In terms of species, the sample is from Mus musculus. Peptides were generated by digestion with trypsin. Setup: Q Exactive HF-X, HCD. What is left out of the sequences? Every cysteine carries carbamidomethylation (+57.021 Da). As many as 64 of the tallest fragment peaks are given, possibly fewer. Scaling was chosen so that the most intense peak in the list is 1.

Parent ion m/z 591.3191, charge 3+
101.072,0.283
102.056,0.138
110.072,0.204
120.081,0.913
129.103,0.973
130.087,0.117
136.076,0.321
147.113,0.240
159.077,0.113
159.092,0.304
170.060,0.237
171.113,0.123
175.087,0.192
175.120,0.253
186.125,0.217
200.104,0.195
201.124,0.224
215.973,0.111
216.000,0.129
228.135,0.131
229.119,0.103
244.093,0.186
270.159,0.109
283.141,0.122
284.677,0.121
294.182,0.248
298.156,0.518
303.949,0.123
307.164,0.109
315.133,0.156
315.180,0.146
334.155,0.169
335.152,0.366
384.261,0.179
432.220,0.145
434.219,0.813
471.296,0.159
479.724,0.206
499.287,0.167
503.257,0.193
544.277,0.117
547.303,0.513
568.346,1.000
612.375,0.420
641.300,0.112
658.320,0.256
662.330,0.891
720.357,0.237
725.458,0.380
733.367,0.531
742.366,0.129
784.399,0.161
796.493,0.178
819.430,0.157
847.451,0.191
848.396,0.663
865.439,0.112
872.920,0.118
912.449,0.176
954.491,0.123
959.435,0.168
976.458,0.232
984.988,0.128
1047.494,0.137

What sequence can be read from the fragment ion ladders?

For precursor m/z 591.3191 and charge 3+: neutral mass 1770.935 Da.

y series from the C-terminal end, starting value H2O + H+ (19.018):
y1 175.120: +156.102 = R
y2 335.152: +160.032 = C(+57.02)
y3 434.219: +99.067 = V
y4 547.303: +113.084 = L/I
y5 662.330: +115.027 = D
y6 733.367: +71.037 = A
y7 848.396: +115.029 = D
y8 976.458: +128.062 = Q
y9 1047.494: +71.036 = A
Last y ion to whole peptide (MH+): 724.45 = a stretch that the mass alone does not identify

b-ion ladder, read starting at the N-terminus, from a single proton (1.007):
b2 186.125: +185.118 = a gap (could be G + K, in either order)
b4 384.261: +198.136 = perhaps V + V
b5 499.287: +115.026 = D
b6 612.375: +113.088 = L/I
b7 725.458: +113.083 = L/I
b8 796.493: +71.035 = A

Partial sequence: [185.118][198.136]DLLAQDADLVCR. Read L as L or I.

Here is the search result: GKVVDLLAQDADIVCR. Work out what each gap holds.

185.118: GK, 185.116 by calculation
198.136: VV, 198.137 by calculation
Peptide mass: 1770.930 Da (calculated).

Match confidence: 0.99
Peak labels: [(101.072, "imm(Q)"), (175.120, "y1+"), (186.125, "b2+"), (315.133, "internal AQD"), (335.152, "y2+"), (384.261, "b4+"), (434.219, "y3+"), (471.296, "a5+"), (479.724, "y8-H2O++"), (499.287, "b5+"), (547.303, "y4+"), (612.375, "b6+"), (662.330, "y5+"), (725.458, "b7+"), (733.367, "y6+"), (796.493, "b8+"), (848.396, "y7+"), (959.435, "y8-NH3+"), (976.458, "y8+"), (1047.494, "y9+")]